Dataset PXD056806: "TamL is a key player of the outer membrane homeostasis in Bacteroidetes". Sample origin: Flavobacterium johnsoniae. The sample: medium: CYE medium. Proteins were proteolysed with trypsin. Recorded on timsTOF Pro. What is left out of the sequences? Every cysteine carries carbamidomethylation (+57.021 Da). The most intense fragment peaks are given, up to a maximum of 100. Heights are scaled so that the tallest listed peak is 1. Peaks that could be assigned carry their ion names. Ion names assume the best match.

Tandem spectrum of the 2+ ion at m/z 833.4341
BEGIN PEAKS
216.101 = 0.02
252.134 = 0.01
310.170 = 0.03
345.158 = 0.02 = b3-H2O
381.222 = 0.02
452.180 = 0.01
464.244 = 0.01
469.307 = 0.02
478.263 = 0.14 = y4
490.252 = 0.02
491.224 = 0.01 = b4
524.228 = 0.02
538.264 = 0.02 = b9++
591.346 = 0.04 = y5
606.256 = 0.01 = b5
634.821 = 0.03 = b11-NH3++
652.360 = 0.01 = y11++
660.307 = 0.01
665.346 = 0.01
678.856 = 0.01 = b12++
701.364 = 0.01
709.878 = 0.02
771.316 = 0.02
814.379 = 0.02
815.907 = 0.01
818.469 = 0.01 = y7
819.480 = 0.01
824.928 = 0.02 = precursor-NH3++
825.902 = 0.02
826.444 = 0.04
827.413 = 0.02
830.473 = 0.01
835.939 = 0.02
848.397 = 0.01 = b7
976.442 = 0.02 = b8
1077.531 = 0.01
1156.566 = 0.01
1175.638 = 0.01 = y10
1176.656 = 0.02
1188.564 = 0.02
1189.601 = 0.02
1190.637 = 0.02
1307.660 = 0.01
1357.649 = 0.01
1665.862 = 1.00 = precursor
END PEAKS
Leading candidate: FTNQDNKQVLPAYK [almost certain]
Mods: none
Chemical formula: C75H116N20O23
Intensity explained: 73%
Bonds covered: 8 of 13
Protein match: Outer membrane receptor proteins, mostly Fe transport (SAMN05444388_101690, A0A1M5H4G5)
Location: 804-817
Taxon: Flavobacterium johnsoniae
Neutral mass: 1664.854 Da
Order not shown by the fragments: F1-N3, N6-K7, P11-A12, Y13-K14